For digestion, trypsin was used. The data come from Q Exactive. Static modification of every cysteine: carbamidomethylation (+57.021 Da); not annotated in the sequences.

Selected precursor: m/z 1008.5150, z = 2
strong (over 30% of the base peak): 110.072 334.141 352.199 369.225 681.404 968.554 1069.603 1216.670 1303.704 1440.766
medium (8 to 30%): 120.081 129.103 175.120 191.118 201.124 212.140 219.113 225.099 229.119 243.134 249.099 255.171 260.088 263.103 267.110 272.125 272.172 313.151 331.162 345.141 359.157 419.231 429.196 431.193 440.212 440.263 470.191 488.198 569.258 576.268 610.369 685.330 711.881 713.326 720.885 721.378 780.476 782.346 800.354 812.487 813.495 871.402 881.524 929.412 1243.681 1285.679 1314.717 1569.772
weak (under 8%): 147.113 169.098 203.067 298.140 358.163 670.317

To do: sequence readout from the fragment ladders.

Precursor at m/z 1008.5150 and 2+, hence neutral mass 2015.015 Da.

y series (read from the C-terminus; start 19.018, water plus a proton):
y1 175.120: +156.102 = R
y2 272.172: +97.052 = P
y3 369.225: +97.053 = P
y4 440.263: +71.038 = A
y6 610.369: +170.106 = a gap that may be A + V, or G + L/I (this step gives no order)
y7 681.404: +71.035 = A
y8 780.476: +99.072 = V
y9 881.524: +101.048 = T
y10 968.554: +87.030 = S
y11 1069.603: +101.049 = T
y12 1216.670: +147.067 = F
y13 1303.704: +87.034 = S
y14 1440.766: +137.062 = H
Between the last y ion and the whole peptide (MH+): 575.26 = an unassigned stretch

Series: b; read from: N-terminus; start: a proton (1.007):
b2 219.113: +218.106 = a gap that may be A + F (this step gives no order)
b3 334.141: +115.028 = D
b5 576.268: +242.127 = a gap that may be E + L/I, or K + N (this step gives no order)
b6 713.326: +137.058 = H
b7 800.354: +87.028 = S

These steps get as far as <218.106>D<242.127>HSFTSTVA<170.106>APPR, leaving the gaps open.

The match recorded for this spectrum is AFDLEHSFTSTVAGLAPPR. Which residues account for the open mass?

Gap 218.106 -> AF (218.106)
Gap 242.127 -> LE (242.127)
Gap 170.106 -> GL (170.106)
The peptide's calculated mass is 2015.011 Da.

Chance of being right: 99%
Marked peaks: 110.072 imm. H, 120.081 imm. F, 169.098 int. AP, 175.120 y1, 191.118 a2, 201.124 int. TV, 219.113 b2, 225.099 int. HS, 229.119 int. DL, 243.134 int. LE, 249.099 int. EH-H2O, 263.103 int. FD, 267.110 int. EH, 272.172 y2, 334.141 b3, 352.199 y3-NH3, 358.163 int. DLE, 369.225 y3, 440.263 y4, 576.268 b5, 610.369 y6, 681.404 y7, 685.330 a6, 711.881 y14-H2O²⁺, 713.326 b6, 720.885 y14²⁺, 780.476 y8, 782.346 b7-H2O, 800.354 b7, 881.524 y9, 929.412 b8-H2O, 968.554 y10, 1069.603 y11, 1216.670 y12, 1303.704 y13, 1440.766 y14